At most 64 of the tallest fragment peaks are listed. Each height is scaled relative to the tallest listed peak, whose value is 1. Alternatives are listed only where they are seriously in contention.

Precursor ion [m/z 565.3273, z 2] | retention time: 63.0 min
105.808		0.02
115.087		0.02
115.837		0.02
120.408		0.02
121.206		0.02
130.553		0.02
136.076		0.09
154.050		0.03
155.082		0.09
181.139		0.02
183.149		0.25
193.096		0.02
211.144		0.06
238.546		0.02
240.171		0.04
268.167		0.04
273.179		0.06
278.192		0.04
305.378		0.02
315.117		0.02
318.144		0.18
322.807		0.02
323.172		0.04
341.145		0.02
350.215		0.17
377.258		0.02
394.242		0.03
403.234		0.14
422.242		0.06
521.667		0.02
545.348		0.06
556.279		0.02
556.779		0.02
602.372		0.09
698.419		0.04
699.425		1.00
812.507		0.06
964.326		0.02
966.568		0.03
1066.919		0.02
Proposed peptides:
1. YGPLPGPAVPR(+6.02): very high, 99%
PTMs: a heavy SILAC label on R11
Formula: C47[13C]6H82N14O13
Monoisotopic mass: 1128.6387 Da
Mass error: +1.2 ppm
Intensity explained: 79%
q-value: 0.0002
Neutral mass: 1128.640 Da
Order not fixed by the main ion series: Y1-P3, P7-A8
Annotation: y7 at 699.425 | int(PL-CO) at 183.149 | b3 at 318.144 | y7^2 at 350.215 | int(GP) at 155.082 | y6 at 602.372 | imm(Y) at 136.076 | y5^2 at 273.179 | y8 at 812.507 | int(PGPAV) at 422.242 | y5 at 545.348 | int(PL) at 211.144 | int(PGPA) at 323.172 | int(GPL) at 268.167 | y2 at 278.192 | y1 at 181.139 | a2 at 193.096 | y3 at 377.258

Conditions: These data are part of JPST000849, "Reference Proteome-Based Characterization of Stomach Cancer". The sample analysed here came from Homo sapiens. Conditions of this sample: strain: MKN-45; material: cells; health: stomach cancer; fraction: fraction 7. Enzyme used for proteolysis: trypsin. The peptide ions were fragmented by HCD; the mass spectrometer was Q Exactive.